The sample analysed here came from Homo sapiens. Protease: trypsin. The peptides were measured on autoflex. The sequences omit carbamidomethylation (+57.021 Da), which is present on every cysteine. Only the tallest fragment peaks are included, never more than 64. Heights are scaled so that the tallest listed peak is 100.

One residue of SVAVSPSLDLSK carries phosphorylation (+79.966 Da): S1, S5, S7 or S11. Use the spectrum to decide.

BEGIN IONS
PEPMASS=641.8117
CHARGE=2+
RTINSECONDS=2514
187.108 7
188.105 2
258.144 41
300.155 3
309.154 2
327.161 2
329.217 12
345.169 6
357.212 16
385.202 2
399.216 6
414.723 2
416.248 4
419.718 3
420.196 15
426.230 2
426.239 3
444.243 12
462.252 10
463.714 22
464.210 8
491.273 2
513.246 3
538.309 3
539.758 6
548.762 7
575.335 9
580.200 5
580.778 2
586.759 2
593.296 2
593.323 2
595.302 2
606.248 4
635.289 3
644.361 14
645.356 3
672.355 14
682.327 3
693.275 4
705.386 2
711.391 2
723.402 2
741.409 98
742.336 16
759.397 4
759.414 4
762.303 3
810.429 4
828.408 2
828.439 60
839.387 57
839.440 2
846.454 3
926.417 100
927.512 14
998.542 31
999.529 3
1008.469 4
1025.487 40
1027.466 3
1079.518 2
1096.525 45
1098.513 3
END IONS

Result: site S7, SVAVSPS[Phospho]LDLSK. For y7^2+ at 420.196, y6 at 742.336 and y7 at 839.387, S7 gives a match and placement on S5 gives none. S7 fits y4 at 462.252 and y5 at 575.335; the alternative, S11, fails to. The ion evidence from y7 at 839.387, y8 at 926.417 and y10 at 1096.525 matches a modified S7 and not a modification on S1.

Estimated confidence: 99%
Assignments: b2 187.108; b3 258.144; y3-H2O 329.217; b4 357.212; y8-H3PO4^2+ 414.723; a5 416.248; y7^2+ 420.196; b5 444.243; y4 462.252; y8^2+ 463.714; y9^2+ 513.246; y10-H2O^2+ 539.758; y10^2+ 548.762; y5 575.335; PS[Phospho]LDL internal 606.248; y6-H3PO4 644.361; b8-H3PO4 723.402; y7-H3PO4 741.409; y6 742.336; y8-H3PO4 828.439; y7 839.387; y8 926.417; y9-H3PO4 927.512; y10-H3PO4 998.542; y9-NH3 1008.469; y9 1025.487; y10 1096.525